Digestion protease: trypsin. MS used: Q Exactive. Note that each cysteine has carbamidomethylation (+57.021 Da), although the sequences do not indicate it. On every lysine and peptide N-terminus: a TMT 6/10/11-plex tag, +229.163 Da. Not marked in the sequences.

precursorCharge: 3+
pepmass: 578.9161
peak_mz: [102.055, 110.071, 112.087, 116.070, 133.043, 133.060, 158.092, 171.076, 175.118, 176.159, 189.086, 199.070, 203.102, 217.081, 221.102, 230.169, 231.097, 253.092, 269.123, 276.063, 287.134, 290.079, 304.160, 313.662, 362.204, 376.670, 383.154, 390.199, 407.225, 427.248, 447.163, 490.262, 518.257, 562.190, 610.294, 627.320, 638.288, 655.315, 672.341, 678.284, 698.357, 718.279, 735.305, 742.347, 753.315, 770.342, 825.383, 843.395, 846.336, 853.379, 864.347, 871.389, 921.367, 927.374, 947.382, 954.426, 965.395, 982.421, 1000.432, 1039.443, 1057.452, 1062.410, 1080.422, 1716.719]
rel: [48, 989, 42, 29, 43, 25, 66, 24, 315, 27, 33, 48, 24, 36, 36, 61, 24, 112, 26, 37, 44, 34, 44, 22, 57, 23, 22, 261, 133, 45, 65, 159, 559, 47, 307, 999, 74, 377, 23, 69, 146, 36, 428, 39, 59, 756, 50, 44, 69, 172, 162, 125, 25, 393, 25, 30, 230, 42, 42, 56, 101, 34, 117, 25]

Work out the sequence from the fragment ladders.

Converting the precursor at m/z 578.9161 (3+) to neutral mass gives 1733.726 Da.

y-ion ladder, read starting at the C-terminus, from H2O plus a proton (19.018):
y1 175.118: +156.100 = R
y2 304.160: +129.042 = E
y? 678.284: +374.124 = a gap, left open
y? 735.305: +57.021 = G
y? 864.347: +129.042 = E
y? 965.395: +101.048 = T
y? 1080.422: +115.027 = D
Taking the last y ion from MH+ leaves 654.31 = a gap, left open

Stepping through the b ions from the N-terminus, beginning from a proton (1.007):
b1 390.199: +389.192 = C(+57.02) with the terminal +229.16
b2 518.257: +128.058 = Q
b3 655.315: +137.058 = H
b4 770.342: +115.027 = D
b5 871.389: +101.047 = T
b6 1000.432: +129.043 = E
b7 1057.452: +57.020 = G

Sequence with mass gaps: CQHDTEG<374.124>ER.

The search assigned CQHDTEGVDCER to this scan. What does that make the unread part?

374.124: VDC[Carbamidomethyl], 374.126 by calculation
Peptide mass: 1733.730 Da (calculated).

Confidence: secure, 99%
Peak assignments: 102.055 = Imm-E | 110.071 = Imm-H | 112.087 = Imm-R-NH3 | 133.043 = Imm-C(cam) | 158.092 = y1-NH3 | 175.118 = y1 | 189.086 = internal DT-CO | 199.070 = internal DT-H2O | 203.102 = internal TE-CO | 217.081 = internal DT | 230.169 = tag ion | 231.097 = internal TE | 253.092 = internal HD | 276.063 = internal DC | 287.134 = y2-NH3 | 290.079 = internal CE | 304.160 = y2 | 362.204 = a1 | 376.670 = b4-H2O++ | 390.199 = b1 | 447.163 = y3-NH3 | 490.262 = a2 | 518.257 = b2 | 562.190 = y4-NH3 | 627.320 = a3 | 638.288 = b3-NH3 | 655.315 = b3 | 678.284 = y5 | 718.279 = y6-NH3 | 735.305 = y6 | 742.347 = a4 | 753.315 = b4-NH3 | 770.342 = b4 | 843.395 = a5 | 846.336 = y7-H2O | 853.379 = b5-H2O | 864.347 = y7 | 871.389 = b5 | 947.382 = y8-H2O | 965.395 = y8 | 982.421 = b6-H2O | 1000.432 = b6 | 1039.443 = b7-H2O | 1057.452 = b7 | 1062.410 = y9-H2O | 1080.422 = y9